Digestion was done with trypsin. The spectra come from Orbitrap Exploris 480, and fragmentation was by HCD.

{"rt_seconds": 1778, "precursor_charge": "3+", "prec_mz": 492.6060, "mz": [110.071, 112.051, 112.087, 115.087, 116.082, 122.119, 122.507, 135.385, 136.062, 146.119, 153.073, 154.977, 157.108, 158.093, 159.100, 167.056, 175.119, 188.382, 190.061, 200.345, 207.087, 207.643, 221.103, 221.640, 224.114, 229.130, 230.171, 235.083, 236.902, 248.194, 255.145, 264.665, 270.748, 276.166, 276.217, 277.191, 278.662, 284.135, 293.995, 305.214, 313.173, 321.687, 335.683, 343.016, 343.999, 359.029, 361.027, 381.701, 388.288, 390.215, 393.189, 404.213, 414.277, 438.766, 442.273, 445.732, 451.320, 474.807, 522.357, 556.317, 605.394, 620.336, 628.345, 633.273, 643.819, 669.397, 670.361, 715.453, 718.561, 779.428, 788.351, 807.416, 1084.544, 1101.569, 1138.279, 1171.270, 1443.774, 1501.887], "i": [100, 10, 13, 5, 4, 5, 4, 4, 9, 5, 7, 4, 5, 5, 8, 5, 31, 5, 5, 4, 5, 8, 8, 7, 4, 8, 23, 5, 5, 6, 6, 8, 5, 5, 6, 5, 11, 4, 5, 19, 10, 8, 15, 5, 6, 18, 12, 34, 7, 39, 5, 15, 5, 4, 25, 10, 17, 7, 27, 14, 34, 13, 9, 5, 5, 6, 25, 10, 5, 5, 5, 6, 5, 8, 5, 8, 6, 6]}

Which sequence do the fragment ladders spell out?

The neutral mass is 1474.796 Da for the 3+ precursor at m/z 492.6060.

y-ion ladder, read starting at the C-terminus, from H2O plus a proton (19.018):
y1 451.320: +432.302 = K(+304.21)
y2 522.357: +71.037 = A
y3 669.397: +147.040 = M(+15.99)
From the last y ion to the intact peptide (MH+): 806.41 = a gap, left open

Here is the b series, read from the N-terminus and starting from a proton (1.007):
b1 442.273: +441.266 = H with the terminal +304.21
b2 556.317: +114.044 = N
b3 670.361: +114.044 = N
b4 807.416: +137.055 = H
(MH+ - H2O) less the final b ion: 650.38 = a gap, left open

Assigned peptide (tmtpro)-HNNHM(ox)AK(tmtpro), theoretical mass 1474.796 Da.

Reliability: near certain
Peak annotations:
110.071 immonium H
221.640 b1^2+
278.662 b2^2+
305.214 whole tag
335.683 b3^2+
404.213 b4^2+
414.277 a1
442.273 b1
451.320 y1
522.357 y2
556.317 b2
605.394 y3-CH4SO
669.397 y3
670.361 b3
779.428 a4
807.416 b4